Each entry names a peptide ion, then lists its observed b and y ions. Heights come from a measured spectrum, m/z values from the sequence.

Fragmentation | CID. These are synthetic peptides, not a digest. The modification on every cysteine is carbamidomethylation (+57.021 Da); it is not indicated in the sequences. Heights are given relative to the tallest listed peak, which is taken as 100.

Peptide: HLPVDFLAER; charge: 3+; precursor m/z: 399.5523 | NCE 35
126.079|1 [b2++]
174.605|1 [b3++]
175.119|4 [y1]
188.103|1 [y3++]
224.139|1 [b4++]
244.645|16 [y4++]
251.150|1 [b2]
281.653|3 [b5++]
304.162|17 [y2]
318.179|22 [y5++]
348.203|1 [b3]
355.187|23 [b6++]
375.199|100 [y3]
411.729|75 [b7++]
425.227|1 [y7++]
447.248|30 [b8++]
447.271|30 [b4]
488.283|25 [y4]
511.769|2 [b9++]
530.295|1 [y9++]
562.298|30 [b5]
635.351|4 [y5]
709.367|47 [b6]
750.378|1 [y6]
822.451|1 [b7]
893.488|1 [b8]

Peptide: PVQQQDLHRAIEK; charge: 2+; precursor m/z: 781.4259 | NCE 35
276.155|2 [y2]
325.187|6 [b3]
377.222|1 [y6++]
389.239|3 [y3]
433.764|1 [y7++]
453.246|5 [b4]
460.277|8 [y4]
473.741|1 [b8++]
491.277|1 [y8++]
551.791|13 [b9++]
555.307|1 [y9++]
581.304|4 [b5]
587.310|39 [b10++]
616.378|14 [y5]
619.336|3 [y10++]
643.852|32 [b11++]
683.365|16 [y11++]
696.331|23 [b6]
708.373|100 [b12++]
732.900|11 [y12++]
753.437|19 [y6]
809.415|3 [b7]
866.521|26 [y7]
946.474|17 [b8]
981.548|12 [y8]
1102.575|10 [b9]
1109.606|9 [y9]
1173.612|7 [b10]
1237.665|7 [y10]
1286.696|15 [b11]
1365.723|2 [y11]
1415.739|2 [b12]
1464.792|1 [y12]

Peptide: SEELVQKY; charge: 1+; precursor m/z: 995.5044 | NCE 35
310.176|16 [y2]
346.124|35 [b3]
438.235|52 [y3]
459.209|89 [b4]
537.303|29 [y4]
558.277|100 [b5]
650.387|51 [y5]
686.336|78 [b6]
779.430|71 [y6]
814.430|74 [b7]
908.472|1 [y7]

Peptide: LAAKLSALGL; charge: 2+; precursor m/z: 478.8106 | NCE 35
185.128|28 [b2]
189.123|41 [y2]
249.176|1 [b5++]
256.166|5 [b3]
302.207|12 [y3]
328.211|1 [b7++]
351.231|1 [y7++]
373.245|14 [y4]
384.261|11 [b4]
384.753|11 [b8++]
386.750|1 [y8++]
422.269|3 [y9++]
460.277|9 [y5]
497.345|11 [b5]
573.361|10 [y6]
584.377|21 [b6]
655.414|24 [b7]
701.456|12 [y7]
768.498|95 [b8]
772.493|100 [y8]
825.519|35 [b9]
843.530|14 [y9]

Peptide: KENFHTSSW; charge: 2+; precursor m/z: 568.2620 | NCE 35
205.097|54 [y1]
258.145|12 [b2]
260.132|1 [b4++]
292.129|71 [y2]
309.138|1 [y5++]
328.661|5 [b5++]
372.188|5 [b3]
379.161|23 [y3]
379.185|23 [b6++]
422.701|16 [b7++]
439.693|23 [y7++]
466.217|100 [b8++]
480.209|26 [y4]
504.215|1 [y8++]
519.256|22 [b4]
617.268|51 [y5]
656.315|97 [b5]
757.363|47 [b6]
764.336|12 [y6]
844.395|46 [b7]
878.379|21 [y7]
931.427|45 [b8]
1007.422|33 [y8]

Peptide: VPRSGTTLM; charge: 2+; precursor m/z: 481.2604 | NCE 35
150.058|25 [y1]
197.128|4 [b2]
249.145|2 [b5++]
263.142|31 [y2]
350.193|9 [b7++]
353.230|7 [b3]
364.190|5 [y3]
406.735|78 [b8++]
431.726|51 [y8++]
440.262|12 [b4]
465.238|5 [y4]
497.283|4 [b5]
598.331|20 [b6]
609.291|12 [y6]
699.378|59 [b7]
765.392|6 [y7]
812.462|100 [b8]
862.445|10 [y8]

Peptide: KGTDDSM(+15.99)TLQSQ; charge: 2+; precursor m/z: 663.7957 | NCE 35
234.108|23 [y2]
287.171|3 [b3]
362.167|17 [y3]
376.150|1 [b7++]
402.198|5 [b4]
426.674|2 [b8++]
475.251|8 [y4]
483.216|5 [b9++]
517.225|14 [b5]
547.245|40 [b10++]
576.299|20 [y5]
590.761|87 [b11++]
604.257|15 [b6]
723.334|2 [y6]
751.293|20 [b7]
810.366|7 [y7]
852.340|17 [b8]
925.393|5 [y8]
965.424|73 [b9]
1040.420|3 [y9]
1093.483|100 [b10]
1141.468|1 [y10]
1180.515|30 [b11]
1198.489|2 [y11]

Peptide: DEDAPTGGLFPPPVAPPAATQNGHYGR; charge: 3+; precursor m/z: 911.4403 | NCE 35
295.146|1 [y5++]
352.167|1 [y6++]
360.104|4 [b3]
395.204|1 [y3]
431.141|6 [b4]
466.720|1 [y8++]
502.239|2 [y9++]
528.194|2 [b5]
537.757|1 [y10++]
586.284|1 [y11++]
589.284|2 [y5]
629.241|2 [b6]
634.810|54 [y12++]
670.329|12 [y13++]
686.263|1 [b7]
703.327|1 [y6]
743.284|5 [b8]
768.389|89 [y15++]
831.386|2 [y7]
856.368|34 [b9]
932.433|1 [y8]
938.976|100 [y18++]
995.518|9 [y19++]
1003.437|64 [b10]
1003.470|64 [y9]
1052.540|8 [y21++]
1074.508|1 [y10]
1100.490|4 [b11]
1103.064|5 [y22++]
1187.109|2 [y24++]
1268.613|6 [y12]
1279.601|1 [b26++]
1309.143|1 [y26++]
1339.650|1 [y13]
1393.663|5 [b14]
1438.719|1 [y14]
1464.701|13 [b15]
1535.771|1 [y15]
1561.753|1 [b16]
1632.824|1 [y16]

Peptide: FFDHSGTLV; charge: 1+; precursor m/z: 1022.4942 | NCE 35
295.144|1 [b2]
332.218|1 [y3]
389.239|1 [y4]
410.171|1 [b3]
476.271|1 [y5]
547.230|14 [b4]
613.330|16 [y6]
634.262|19 [b5]
691.283|9 [b6]
728.357|10 [y7]
792.331|36 [b7]
875.426|2 [y8]
905.415|100 [b8]

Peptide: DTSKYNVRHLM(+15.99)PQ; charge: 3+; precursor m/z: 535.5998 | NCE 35
217.082|2 [b2]
244.129|100 [y2]
298.140|1 [b5++]
304.114|1 [b3]
321.157|1 [y5++]
355.161|1 [b6++]
391.165|11 [y3]
399.208|1 [y6++]
432.209|1 [b4]
448.742|4 [y7++]
482.746|8 [b8++]
504.249|2 [y4]
505.764|1 [y8++]
551.275|16 [b9++]
587.295|4 [y9++]
595.272|1 [b5]
607.817|33 [b10++]
641.308|7 [y5]
651.343|5 [y10++]
694.859|25 [y11++]
709.315|1 [b6]
729.862|18 [b12++]
745.383|1 [y12++]
797.409|1 [y6]
808.384|1 [b7]
896.477|1 [y7]
964.485|1 [b8]
1010.520|1 [y8]
1101.544|1 [b9]
1173.583|1 [y9]
1214.628|1 [b10]